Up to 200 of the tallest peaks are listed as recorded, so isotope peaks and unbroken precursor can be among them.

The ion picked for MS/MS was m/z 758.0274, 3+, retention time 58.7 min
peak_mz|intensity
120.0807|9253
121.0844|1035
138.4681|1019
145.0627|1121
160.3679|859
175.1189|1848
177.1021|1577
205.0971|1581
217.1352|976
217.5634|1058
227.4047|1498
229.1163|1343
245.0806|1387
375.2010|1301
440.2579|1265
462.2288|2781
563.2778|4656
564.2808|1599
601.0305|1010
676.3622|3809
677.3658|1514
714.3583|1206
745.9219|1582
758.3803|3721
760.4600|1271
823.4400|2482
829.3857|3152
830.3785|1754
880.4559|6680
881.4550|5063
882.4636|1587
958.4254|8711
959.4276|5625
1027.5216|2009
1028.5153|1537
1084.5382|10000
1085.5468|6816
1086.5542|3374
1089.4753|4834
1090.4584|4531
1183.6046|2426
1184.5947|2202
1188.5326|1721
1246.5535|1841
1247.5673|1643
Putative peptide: HFGATSLDEMVGFGFLTSAER
Confidence: 0.99
Cleavages seen: 13 of 20; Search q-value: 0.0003; Source protein: Bifunctional uridylyltransferase/uridylyl-removing enzyme (glnD, Q8X8Y6); Residues: 239-259; Species: Escherichia coli; Neutral mass: 2271.060 Da
Matched peaks: 120.0807 imm F | 121.0844 imm F isotope | 175.1189 y1 | 177.1021 int(FG-CO) | 205.0971 int(FG) | 229.1163 int(LD) | 375.2010 y3 | 462.2288 y4 | 563.2778 y5 | 564.2808 y5 isotope | 676.3622 y6 | 677.3658 y6 isotope | 714.3583 b7 | 823.4400 y7 | 829.3857 b8 | 880.4559 y8 | 881.4550 y8 isotope | 882.4636 y8 2nd isotope | 958.4254 b9 | 959.4276 b9 isotope | 1027.5216 y9 | 1084.5382 y10 | 1085.5468 y10 isotope | 1086.5542 y10 2nd isotope | 1089.4753 b10 | 1183.6046 y11 | 1188.5326 b11

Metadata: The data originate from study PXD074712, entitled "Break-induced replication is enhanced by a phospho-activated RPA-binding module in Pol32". Species listed for the study: Escherichia coli and Saccharomyces cerevisiae. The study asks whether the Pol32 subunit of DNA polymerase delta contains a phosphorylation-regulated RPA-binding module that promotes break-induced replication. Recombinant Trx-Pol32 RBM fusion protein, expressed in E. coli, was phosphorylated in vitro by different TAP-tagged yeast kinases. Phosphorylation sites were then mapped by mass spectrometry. Experimental condition: material: recombinant Trx-Pol32 RBM (aa 248-264) fusion protein expressed in E. coli; treatment: in vitro kinase reaction with TAP-tagged Cdc7. Protease used: trypsin. Tandem mass spectra were obtained on Orbitrap Exploris 480 by means of HCD fragmentation.